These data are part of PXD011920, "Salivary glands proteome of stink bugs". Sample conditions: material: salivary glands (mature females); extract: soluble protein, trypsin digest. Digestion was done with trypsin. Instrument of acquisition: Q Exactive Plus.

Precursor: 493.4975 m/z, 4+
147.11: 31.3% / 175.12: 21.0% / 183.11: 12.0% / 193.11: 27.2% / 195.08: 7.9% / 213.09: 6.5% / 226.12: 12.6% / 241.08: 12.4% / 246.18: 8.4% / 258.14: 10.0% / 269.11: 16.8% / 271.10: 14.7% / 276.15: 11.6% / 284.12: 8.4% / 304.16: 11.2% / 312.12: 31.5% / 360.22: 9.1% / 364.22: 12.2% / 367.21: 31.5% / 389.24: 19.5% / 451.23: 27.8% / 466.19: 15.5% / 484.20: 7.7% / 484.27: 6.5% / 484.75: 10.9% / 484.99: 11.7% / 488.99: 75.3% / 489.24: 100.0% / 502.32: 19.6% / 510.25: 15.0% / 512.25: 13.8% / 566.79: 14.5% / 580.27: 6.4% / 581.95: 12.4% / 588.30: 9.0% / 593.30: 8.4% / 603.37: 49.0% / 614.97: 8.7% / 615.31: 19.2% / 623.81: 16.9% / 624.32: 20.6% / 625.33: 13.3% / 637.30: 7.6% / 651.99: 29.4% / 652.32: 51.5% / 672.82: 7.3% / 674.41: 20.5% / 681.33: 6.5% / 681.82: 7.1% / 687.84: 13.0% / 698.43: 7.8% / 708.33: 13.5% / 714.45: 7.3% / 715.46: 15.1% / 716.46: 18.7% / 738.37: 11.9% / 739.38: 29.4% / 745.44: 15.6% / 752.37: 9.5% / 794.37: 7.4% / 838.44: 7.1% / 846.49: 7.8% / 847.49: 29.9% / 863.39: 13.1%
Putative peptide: QVRPEDNLRPEGEFER
Assignment confidence: high
PTMs: none | Elemental formula: C83H131N27O29 | Calculated monoisotopic mass: 1969.9606 Da | Error: +0.1 ppm | Intensity explained: 42% | Backbone bonds with an ion: 13 of 15 | Observed mass: 1969.961 Da
Ion assignments: 175.12 y1, 226.12 y3^2+, 284.12 int(PEG), 304.16 y2, 367.21 b3-NH3, 451.23 y3, 488.99 precursor-H2O^4+, 489.24 precursor-NH3^4+, 510.25 y8^2+, 566.79 y9^2+, 580.27 y4, 581.95 y14^3+, 593.30 b5-NH3, 614.97 y15^3+, 615.31 y15^3+ isotope, 623.81 y10^2+, 637.30 y5, 672.82 y11-NH3^2+, 681.33 y11^2+, 681.82 y11^2+ isotope, 687.84 b12-NH3^2+, 708.33 b6-NH3, 752.37 b13-NH3^2+, 794.37 y13^2+, 863.39 y7